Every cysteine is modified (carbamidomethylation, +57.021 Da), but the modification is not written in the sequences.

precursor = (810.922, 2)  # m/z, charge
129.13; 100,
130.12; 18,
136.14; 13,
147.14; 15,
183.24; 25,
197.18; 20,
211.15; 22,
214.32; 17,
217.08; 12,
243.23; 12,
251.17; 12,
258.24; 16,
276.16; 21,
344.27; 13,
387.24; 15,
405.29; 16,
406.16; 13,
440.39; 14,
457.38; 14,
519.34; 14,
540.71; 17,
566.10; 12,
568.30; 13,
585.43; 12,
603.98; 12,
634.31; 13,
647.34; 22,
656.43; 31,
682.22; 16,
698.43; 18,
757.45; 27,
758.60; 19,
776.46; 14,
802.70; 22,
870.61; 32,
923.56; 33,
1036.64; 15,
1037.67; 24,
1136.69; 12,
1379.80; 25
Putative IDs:
#1 KIDEVLFEELEEK - secure, 99%
Formula: C73H117N15O26; Calculated mass: 1619.8294 Da; Intensity explained: 44%; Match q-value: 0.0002; Stretches of unproven order: K1-I2, D3-V5, E9-L10
Assigned peaks:
129.13 → y1-H2O
147.14 → y1
214.32 → a2
258.24 → y2-H2O
276.16 → y2
387.24 → y3-H2O
405.29 → y3
568.30 → b5-NH3
585.43 → b5
647.34 → y5
698.43 → b6
776.46 → y6
923.56 → y7
1036.64 → y8
1379.80 → y11

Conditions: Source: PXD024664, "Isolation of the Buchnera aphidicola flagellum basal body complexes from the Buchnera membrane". The sample was obtained from Buchnera aphidicola str. APS (Acyrthosiphon pisum). Conditions of this sample: strain: APS (symbiont of Acyrthosiphon pisum); material: Buchnera cells isolated from pea aphids; host: Acyrthosiphon pisum line LSR1, 4th instar. The proteins had been digested by trypsin. Data were collected on Orbitrap Fusion. MS2 resolution: low (0.5 m/z tolerance).